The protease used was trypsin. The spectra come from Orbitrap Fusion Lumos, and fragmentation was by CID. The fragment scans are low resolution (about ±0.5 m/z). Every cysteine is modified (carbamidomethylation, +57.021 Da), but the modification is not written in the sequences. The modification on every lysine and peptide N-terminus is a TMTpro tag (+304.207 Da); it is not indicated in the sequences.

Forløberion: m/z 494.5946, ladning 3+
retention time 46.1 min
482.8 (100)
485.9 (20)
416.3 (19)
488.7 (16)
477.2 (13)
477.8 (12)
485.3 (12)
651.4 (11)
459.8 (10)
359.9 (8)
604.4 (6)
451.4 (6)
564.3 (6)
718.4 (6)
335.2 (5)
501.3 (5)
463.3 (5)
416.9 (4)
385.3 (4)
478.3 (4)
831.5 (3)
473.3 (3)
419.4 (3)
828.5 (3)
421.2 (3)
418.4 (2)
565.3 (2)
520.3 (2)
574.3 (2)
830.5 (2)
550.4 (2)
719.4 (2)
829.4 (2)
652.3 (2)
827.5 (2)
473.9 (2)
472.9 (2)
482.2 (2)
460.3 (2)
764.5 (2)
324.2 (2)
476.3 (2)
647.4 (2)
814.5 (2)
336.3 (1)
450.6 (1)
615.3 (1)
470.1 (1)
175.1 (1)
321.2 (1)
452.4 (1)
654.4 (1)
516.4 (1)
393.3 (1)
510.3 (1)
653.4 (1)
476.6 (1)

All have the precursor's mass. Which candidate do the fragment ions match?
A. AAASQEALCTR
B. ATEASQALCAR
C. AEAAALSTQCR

C, sequence AEAAALSTQCR.

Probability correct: 99%
Fragment ions:
335.2: y2
359.9: b5++
416.3: b6++
418.4: y7++
459.8: b7++
463.3: y3
477.2: a2
488.7: prec-H2O+++
501.3: b8-H2O++
564.3: y4
565.3: y4 13C
574.3: b9++
651.4: y5
652.3: y5 13C
718.4: b5
719.4: b5 13C
831.5: b6